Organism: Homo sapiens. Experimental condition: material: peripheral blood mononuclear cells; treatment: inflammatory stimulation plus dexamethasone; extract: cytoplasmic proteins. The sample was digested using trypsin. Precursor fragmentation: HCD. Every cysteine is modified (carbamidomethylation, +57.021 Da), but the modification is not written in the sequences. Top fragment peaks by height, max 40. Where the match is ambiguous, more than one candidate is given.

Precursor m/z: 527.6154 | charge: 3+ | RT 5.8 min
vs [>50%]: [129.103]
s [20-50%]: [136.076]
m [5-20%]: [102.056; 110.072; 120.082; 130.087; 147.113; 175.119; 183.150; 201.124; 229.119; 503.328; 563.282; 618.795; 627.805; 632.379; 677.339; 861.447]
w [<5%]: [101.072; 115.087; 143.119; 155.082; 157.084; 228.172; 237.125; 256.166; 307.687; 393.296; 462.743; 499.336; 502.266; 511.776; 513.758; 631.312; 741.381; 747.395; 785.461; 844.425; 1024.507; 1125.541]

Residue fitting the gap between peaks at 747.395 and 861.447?
The difference is 114.052, which corresponds to asparagine (N), residue mass 114.043.

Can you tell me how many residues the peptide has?
Number of residues: 13.

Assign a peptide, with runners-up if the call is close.
VKVETYNDESRIK
ID confidence: confident
Could also be: none

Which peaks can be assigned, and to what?
* 102.056 = imm E
* 129.103 = y1-H2O+
* 130.087 = y1-NH3+
* 136.076 = imm Y
* 147.113 = y1+
* 228.172 = b2+
* 307.687 = y5-H2O++
* 503.328 = y4+
* 563.282 = y9++
* 618.795 = y10-H2O++
* 627.805 = y10++
* 632.379 = y5+
* 677.339 = y11++
* 741.381 = y12++
* 747.395 = y6+
* 844.425 = y7-NH3+
* 861.447 = y7+
* 1024.507 = y8+
* 1125.541 = y9+

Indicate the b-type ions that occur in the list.
b2.

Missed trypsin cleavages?
Number missed: 2, directly after K2 and R11.

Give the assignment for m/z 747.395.
At m/z 747.395 the ion is y6+, which denotes the last 6 residues (DESRIK), charge 1+.

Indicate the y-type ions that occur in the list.
y1, y4, y5, y6, y7, y8, y9, y10, y11 and y12.